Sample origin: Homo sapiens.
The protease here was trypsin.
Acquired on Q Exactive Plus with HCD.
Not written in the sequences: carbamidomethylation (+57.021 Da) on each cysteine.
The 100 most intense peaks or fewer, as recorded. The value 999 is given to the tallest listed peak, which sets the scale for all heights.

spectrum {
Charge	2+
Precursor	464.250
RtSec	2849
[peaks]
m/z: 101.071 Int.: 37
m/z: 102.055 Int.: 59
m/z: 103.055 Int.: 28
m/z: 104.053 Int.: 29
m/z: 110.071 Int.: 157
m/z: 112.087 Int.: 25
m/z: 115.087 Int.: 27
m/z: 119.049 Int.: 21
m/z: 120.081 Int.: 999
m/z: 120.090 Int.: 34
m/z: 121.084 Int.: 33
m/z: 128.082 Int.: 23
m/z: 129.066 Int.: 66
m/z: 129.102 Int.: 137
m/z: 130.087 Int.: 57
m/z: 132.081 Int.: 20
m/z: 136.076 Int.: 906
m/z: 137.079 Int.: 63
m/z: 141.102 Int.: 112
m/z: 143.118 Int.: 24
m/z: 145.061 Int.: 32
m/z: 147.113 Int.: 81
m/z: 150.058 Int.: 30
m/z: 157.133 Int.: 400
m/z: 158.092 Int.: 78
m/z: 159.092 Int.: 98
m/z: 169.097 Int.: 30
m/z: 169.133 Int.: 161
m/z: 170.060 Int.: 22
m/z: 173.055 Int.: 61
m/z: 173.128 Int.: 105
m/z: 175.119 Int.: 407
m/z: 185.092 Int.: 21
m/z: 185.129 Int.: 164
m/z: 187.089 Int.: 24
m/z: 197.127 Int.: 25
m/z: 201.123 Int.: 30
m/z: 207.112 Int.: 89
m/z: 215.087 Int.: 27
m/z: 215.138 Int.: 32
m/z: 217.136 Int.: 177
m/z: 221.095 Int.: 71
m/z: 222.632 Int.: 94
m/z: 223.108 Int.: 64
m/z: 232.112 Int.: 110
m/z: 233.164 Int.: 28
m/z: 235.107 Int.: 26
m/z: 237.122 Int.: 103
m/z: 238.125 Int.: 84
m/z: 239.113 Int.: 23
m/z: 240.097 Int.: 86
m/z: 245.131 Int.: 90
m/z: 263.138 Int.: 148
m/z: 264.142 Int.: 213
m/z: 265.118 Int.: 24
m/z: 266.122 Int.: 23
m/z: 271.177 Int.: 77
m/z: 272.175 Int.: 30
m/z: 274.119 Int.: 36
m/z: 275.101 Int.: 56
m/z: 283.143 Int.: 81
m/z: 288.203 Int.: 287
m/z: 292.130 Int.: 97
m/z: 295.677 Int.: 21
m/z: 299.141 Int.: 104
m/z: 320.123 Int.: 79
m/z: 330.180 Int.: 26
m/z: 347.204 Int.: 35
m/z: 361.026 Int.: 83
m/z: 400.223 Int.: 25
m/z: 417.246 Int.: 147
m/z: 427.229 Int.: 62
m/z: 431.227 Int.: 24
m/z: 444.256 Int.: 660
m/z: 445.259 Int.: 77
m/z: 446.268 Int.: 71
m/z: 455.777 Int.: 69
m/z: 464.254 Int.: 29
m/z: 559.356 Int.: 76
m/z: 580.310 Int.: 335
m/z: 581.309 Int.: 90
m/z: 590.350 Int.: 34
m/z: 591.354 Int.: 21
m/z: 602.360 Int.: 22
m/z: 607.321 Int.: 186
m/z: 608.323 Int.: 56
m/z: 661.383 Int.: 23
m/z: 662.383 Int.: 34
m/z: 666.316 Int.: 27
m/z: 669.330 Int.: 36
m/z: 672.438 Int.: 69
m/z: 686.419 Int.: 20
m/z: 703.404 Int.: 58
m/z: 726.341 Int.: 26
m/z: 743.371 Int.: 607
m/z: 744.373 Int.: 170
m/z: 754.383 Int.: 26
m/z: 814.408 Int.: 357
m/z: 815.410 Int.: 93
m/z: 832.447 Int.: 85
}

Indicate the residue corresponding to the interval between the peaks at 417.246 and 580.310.
Gap of 163.064 observed, consistent with residue mass 163.063 for tyrosine (Y).

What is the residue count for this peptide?
Length: 7 residues.

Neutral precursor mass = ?
Mass (neutral) 926.485 Da, computed as (m/z − 1.00728) × 2.

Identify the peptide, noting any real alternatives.
1. LAYYEIR, 0.99

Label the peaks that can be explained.
y(1) 175.119; y(2) 288.203; y(3) 417.246; y(4) 580.310; y(5) 743.371; y(6) 814.408; b(2) 185.129; y(1)-NH3 158.092; y(2)-NH3 271.177; y(3)-NH3 400.223; y(5)-NH3 726.341; b(3)-H2O 330.180; a(2) 157.133; E immonium 102.055; R-NH3 immonium 112.087; Y immonium 136.076; Y immonium+i 137.079; y(4)+i 581.309; y(5)+i 744.373; y(6)+i 815.410

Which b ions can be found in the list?
b2.

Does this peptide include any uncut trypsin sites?
None were missed.

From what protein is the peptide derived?
Intermembrane lipid transfer protein VPS13C (VPS13C, Q709C8), residues 3382 to 3388.